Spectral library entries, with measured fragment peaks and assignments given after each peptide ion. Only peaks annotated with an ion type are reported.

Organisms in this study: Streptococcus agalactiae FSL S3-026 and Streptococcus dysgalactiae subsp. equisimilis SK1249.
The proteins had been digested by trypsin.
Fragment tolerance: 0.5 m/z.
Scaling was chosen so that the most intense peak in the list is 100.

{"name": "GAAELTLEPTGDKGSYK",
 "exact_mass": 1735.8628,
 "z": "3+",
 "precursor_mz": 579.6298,
 "peak_mz": [648.50,537.14,705.01,805.13,769.57,541.40,597.75,442.18,476.87,543.28,796.07,656.33,329.13,424.24,638.27,525.27,785.37,443.24],
 "int": [100,64,64,56,36,33,31,21,19,14,13,13,9,6,6,5,4,4],
 "assignment": ["y12²⁺","y15³⁺","y13²⁺","y15²⁺","y14²⁺","y10²⁺","y11²⁺","b5","y9²⁺","b6","b16²⁺ or y15-H2O²⁺","b7","b4","b5-H2O","b7-H2O","b6-H2O","b8","b5+i"]}
Est. probability: 99%

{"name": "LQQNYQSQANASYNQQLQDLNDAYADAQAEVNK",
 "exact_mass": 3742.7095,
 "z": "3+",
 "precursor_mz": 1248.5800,
 "peak_mz": [1124.80,1342.33,1108.50,945.43,874.39,1485.43,1109.50,1408.59,1400.35,1426.70,883.31,990.50,946.48,1294.68,1168.49,1206.37,1409.61,939.76,1285.03,1061.55,1377.67,1003.70,1175.55,1636.76,1497.86,1496.75,1067.81,1631.09,1295.66,1333.59,1628.67,1316.60,1054.62],
 "int": [100,65,55,55,53,43,42,38,38,37,36,35,35,33,33,31,31,28,27,27,26,26,25,23,23,22,20,19,18,18,18,18,17],
 "assignment": ["y20²⁺","y24²⁺","y10","y9","y8","y27²⁺","y10+i","y13","b24²⁺","b25-H2O²⁺","y16²⁺","b17²⁺ or b8","y9+i","y12","b20²⁺","y21²⁺","y13+i","y17²⁺","y23²⁺","b9","y25²⁺","y18²⁺","b10","y15","b13+i","b13","y19²⁺","y29²⁺","y12+i","b12","b29²⁺","b12-NH3","b18²⁺"]}
Est. probability: 99%